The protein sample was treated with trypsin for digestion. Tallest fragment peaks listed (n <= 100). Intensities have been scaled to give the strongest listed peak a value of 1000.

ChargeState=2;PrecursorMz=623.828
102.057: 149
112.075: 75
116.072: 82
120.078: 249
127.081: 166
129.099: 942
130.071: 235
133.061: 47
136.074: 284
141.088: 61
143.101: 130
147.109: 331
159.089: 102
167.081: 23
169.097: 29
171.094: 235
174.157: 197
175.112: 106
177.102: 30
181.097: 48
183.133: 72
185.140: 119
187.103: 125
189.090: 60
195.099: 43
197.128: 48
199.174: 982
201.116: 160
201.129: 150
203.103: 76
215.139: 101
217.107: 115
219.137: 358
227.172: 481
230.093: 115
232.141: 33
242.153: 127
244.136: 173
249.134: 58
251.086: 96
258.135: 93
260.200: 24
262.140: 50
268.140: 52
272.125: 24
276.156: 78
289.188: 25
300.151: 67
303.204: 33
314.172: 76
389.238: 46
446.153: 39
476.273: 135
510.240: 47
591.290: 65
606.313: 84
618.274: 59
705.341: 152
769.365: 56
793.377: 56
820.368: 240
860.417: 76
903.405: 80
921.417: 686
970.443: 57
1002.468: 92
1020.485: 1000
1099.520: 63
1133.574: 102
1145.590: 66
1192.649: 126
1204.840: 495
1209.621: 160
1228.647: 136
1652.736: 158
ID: IIVTDNDSIEK [0.99]
Elemental formula: C53H91N13O21; Intensity explained: 28%; Cleavages seen: 9 of 10; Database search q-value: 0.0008; Residues whose order the peaks leave open: E10-K11
Fragment annotation: 276.156 = y(2), 389.238 = y(3), 476.273 = y(4), 591.290 = y(5), 705.341 = y(6), 820.368 = y(7), 921.417 = y(8), 1020.485 = y(9), 1133.574 = y(10), 227.172 = b(2), 903.405 = y(8)-H2O, 1002.468 = y(9)-H2O, 446.153 = int TDND, 102.057 = immonium E